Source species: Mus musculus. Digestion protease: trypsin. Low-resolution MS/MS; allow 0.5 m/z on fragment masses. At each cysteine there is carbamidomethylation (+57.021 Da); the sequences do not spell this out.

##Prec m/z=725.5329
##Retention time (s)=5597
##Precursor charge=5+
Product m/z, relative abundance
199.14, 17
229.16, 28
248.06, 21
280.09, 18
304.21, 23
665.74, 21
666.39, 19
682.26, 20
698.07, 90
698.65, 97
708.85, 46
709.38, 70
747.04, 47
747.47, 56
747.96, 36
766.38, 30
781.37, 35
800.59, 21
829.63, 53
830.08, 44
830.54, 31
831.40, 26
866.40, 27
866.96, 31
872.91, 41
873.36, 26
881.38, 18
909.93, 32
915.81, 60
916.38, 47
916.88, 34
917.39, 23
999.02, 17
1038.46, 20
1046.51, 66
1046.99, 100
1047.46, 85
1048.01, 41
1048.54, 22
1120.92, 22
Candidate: YAQDFGVVEESCFPYTAKDSPCKPRENCLR (90%)
PTMs: only the fixed ones; Precursor error: +0.1 ppm; Share of listed intensity explained: 38%; Bond coverage: 9 of 29; Protein match: Dipeptidyl peptidase 1 (Ctsc, P97821); Protein's organism: Mus musculus; Neutral mass: 3622.628 Da
Fragment annotation: y11^2 (708.85); y12^2 (766.38); y15^2 (916.38); y17^2 (1046.51); y17^3 (698.07); y18^3 (747.47); y19^3 (800.59); y20^3 (829.63); b6 (682.26); b7 (781.37); b18^2 (1047.46); y16^3 or y10^2 (665.74); y14^2 or y21-H2O^3 (866.40)